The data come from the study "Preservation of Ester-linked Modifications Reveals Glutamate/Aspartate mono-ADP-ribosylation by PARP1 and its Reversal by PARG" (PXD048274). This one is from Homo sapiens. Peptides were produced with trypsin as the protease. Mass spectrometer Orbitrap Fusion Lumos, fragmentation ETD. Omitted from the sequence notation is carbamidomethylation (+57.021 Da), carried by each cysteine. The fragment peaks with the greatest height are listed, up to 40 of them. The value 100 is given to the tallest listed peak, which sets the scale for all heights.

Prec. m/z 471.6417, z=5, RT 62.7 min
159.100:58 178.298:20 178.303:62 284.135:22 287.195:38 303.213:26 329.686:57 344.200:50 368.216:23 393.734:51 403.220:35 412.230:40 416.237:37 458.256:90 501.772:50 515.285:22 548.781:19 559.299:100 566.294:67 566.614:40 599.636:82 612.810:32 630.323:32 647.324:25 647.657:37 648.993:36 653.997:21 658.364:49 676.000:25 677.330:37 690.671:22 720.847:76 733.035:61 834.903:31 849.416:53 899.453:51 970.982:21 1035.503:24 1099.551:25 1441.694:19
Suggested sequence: HEKFKVESEQQYFEIEKR
Match confidence: firm
Alternative assignments: none close
Elemental formula: C106H160N28O33 | Intensity explained: 79% | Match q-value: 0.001 | Protein match: Nucleoprotein TPR (TPR, P12270) | Location: 43-60 | Organism: Homo sapiens
Annotation: {"303.213": "y2", "159.100": "z1", "287.195": "z2", "416.237": "z3", "658.364": "z5", "329.686": "z5++", "403.220": "z6++", "548.781": "z8++", "612.810": "z9++", "677.330": "z10++", "720.847": "z11++", "834.903": "z13++", "599.636": "z14+++", "284.135": "c2", "412.230": "c3", "559.299": "c4", "344.200": "c5++", "393.734": "c6++", "458.256": "c7++", "501.772": "c8++", "566.294": "c9++", "630.323": "c10++", "849.416": "c13++", "566.614": "c13+++", "647.324": "c15+++", "733.035": "c17+++", "1441.694": "z11+H", "647.657": "c15+++ isotope"}